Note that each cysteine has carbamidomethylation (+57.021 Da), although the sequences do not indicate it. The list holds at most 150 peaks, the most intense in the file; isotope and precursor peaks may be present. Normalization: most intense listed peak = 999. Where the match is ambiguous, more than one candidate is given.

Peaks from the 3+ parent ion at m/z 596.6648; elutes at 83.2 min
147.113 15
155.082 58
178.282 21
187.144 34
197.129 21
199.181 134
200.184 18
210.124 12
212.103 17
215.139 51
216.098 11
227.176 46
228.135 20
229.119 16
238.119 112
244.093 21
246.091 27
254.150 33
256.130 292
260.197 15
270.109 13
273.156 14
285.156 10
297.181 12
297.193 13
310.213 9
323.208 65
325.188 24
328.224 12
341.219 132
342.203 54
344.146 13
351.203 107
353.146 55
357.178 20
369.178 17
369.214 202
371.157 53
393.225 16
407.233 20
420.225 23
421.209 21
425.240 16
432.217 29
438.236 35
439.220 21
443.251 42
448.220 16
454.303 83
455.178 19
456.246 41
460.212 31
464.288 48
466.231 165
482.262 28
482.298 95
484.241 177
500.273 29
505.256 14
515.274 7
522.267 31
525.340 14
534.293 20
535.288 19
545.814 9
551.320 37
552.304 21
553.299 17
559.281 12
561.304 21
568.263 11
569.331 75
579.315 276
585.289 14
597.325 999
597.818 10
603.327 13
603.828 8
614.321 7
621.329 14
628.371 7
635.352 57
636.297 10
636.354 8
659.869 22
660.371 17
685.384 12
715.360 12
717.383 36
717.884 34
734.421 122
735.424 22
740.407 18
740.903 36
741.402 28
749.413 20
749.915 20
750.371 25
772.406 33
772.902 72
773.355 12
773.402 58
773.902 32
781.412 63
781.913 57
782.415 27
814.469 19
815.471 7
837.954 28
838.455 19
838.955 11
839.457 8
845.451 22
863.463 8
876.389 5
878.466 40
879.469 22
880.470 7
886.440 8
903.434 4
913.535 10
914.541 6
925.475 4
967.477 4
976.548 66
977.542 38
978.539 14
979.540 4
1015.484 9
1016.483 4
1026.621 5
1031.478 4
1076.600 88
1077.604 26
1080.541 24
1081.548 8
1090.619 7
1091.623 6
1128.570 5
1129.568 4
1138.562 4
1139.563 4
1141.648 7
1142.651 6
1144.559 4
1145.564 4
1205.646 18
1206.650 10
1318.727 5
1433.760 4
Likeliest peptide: LLQDIDLVKEVDM(ox)LK
Probability correct: 99%
Molecular formula: C79H138N18O26S | Monoisotopic mass: 1786.9750 Da | Precursor error: -1.4 ppm | Intensity explained: 18% | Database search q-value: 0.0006 | Stretches of unproven order: L7-V8, V11-D12
Labelled peaks: 147.113: y1; 260.197: y2; 407.233: y3; 621.329: y5; 750.371: y6; 878.466: y7; 1090.619: y9; 545.814: y9++; 1205.646: y10; 603.327: y10++; 1318.727: y11; 659.869: y11++; 1433.760: y12; 717.383: y12++; 781.412: y13++; 837.954: y14++; 227.176: b2; 814.469: y7-CH4SO; 913.535: y8-CH4SO; 1026.621: y9-CH4SO; 1141.648: y10-CH4SO; 685.384: y12-CH4SO++; 749.413: y13-CH4SO++; 772.406: y13-H2O++; 772.902: y13-NH3++; 199.181: a2; 200.184: a2 isotope; 603.828: y10++ isotope; 660.371: y11++ isotope; 717.884: y12++ isotope; 749.915: y13-CH4SO++ isotope; 773.402: y13-NH3++ isotope; 773.902: y13-NH3++ 2nd isotope; 781.913: y13++ isotope; 782.415: y13++ 2nd isotope; 815.471: y7-CH4SO isotope; 838.455: y14++ isotope; 838.955: y14++ 2nd isotope; 839.457: y14++ 3rd isotope; 879.469: y7 isotope; 880.470: y7 2nd isotope; 914.541: y8-CH4SO isotope; 1091.623: y9 isotope; 1142.651: y10-CH4SO isotope; 1206.650: y10 isotope

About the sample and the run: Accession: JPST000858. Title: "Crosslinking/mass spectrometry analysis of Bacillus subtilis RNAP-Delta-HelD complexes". Conditions of this sample: organism: Bacillus subtilis; material: purified RNA polymerase complex; genotype: RNAP from helD and rpoE (delta) deletion strain; treatment: none (RNAP alone); extract: unfractionated digest (10%). The sample was digested using trypsin. Mass spectrometer: Orbitrap Fusion Lumos.